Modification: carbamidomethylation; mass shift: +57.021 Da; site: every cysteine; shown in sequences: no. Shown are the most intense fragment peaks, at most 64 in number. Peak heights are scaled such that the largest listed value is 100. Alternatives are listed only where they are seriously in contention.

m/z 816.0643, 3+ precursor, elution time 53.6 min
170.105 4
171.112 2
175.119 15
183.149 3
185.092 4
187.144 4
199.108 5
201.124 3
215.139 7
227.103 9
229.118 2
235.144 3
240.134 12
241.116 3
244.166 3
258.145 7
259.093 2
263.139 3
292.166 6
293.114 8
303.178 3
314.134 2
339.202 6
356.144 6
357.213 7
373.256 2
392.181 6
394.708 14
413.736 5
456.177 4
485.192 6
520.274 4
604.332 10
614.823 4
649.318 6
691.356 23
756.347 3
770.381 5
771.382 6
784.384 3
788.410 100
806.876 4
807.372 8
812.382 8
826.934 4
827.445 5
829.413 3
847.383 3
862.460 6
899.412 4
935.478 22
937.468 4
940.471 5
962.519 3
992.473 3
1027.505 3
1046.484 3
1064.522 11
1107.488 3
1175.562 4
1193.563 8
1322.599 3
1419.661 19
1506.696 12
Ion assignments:
- y1 +R, 175.119
- y2 +Q, 303.178
- y5 +GML, 604.332
- y6 +S, 691.356
- y7 +P, 788.410
- y7²⁺, 394.708
- y8 +F, 935.478
- y9 +E, 1064.522
- y10 +E, 1193.563
- y11 +E, 1322.599
- y12 +P, 1419.661
- y13 +S, 1506.696
- b2 +KE, 258.145
- b3 +V, 357.213
- b4 +Y, 520.274
- b5 +E, 649.318
- b6 +Y, 812.382
- b7 +K, 940.471
- b8 +S, 1027.505
- b12²⁺, 756.347
- y7-NH3, 771.382
- y10-H2O, 1175.562
- b2-H2O, 240.134
- b2-NH3, 241.116
- b3-H2O, 339.202
- b3-H2O²⁺, 170.105
- a6, 784.384
- internal SP, 185.092
- internal PE-CO, 199.108
- internal EV-CO, 201.124
- internal PE, 227.103
- internal EV, 229.118
- internal VY-CO, 235.144
- internal EE, 259.093
- internal VY, 263.139
- internal YK, 292.166
- internal YE, 293.114
- internal SPE, 314.134
- internal PEE, 356.144
- internal EVY, 392.181
- internal YEY, 456.177
- internal PEEE, 485.192
Proposed peptide: KEVYEYKSPEEEFPSGMLQR
Probability: 90%
PTMs: none
Molecular formula: C109H164N26O36S
Calculated monoisotopic mass: 2445.1522 Da
Explained intensity: 82%
Bond coverage: 16 of 19
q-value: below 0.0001
Organism: Dreissena polymorpha
Order not fixed by the main ion series: K1-E2, G16-L18

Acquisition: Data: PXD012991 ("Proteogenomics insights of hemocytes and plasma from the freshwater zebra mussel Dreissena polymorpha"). The biological source of the sample is Dreissena polymorpha. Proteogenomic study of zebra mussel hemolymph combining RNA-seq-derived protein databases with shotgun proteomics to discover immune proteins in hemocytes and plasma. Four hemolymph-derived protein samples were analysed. Proteolytic enzyme: trypsin. Acquisition instrument: Q Exactive.